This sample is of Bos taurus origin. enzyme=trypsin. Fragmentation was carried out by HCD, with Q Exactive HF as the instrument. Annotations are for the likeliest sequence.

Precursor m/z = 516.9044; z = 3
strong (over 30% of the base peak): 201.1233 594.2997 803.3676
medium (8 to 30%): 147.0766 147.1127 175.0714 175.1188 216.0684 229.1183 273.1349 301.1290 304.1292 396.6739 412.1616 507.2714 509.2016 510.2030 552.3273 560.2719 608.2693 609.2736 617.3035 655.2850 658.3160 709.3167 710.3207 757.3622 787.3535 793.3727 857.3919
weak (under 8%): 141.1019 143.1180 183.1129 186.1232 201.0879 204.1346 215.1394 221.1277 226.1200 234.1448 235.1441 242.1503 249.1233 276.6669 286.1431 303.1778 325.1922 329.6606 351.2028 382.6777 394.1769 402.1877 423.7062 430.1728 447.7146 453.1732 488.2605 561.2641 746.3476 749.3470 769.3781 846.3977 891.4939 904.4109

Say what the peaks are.
| m/z | ion |
|---|---|
| 175.1188 | y1 +R |
| 303.1778 | y3 +AG |
| 507.2714 | y5 +GF |
| 594.2997 | y6 +S |
| 757.3622 | y7 +Y |
| 447.7146 | y8++ +H |
| 560.2719 | y11++ +PGA |
| 301.1290 | b2 +HY |
| 430.1728 | b3 +E |
| 655.2850 | b6 +PGA |
| 396.6739 | b7++ +H |
| 412.1616 | b3-H2O |
| 273.1349 | a2 |
| 226.1200 | PGA internal |

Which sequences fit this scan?
HYEPGAHYSGFAGR
Chance of being right: 0.99
Close rivals: none
Further peaks fit a co-eluting peptide: SSFTVDC(+57.02)SK, 2+, precursor 515.73. Ions: y1 147.1127, b2 175.0714, y2 234.1448, y3 394.1769, y4 509.2016, y5 608.2693, y6 709.3167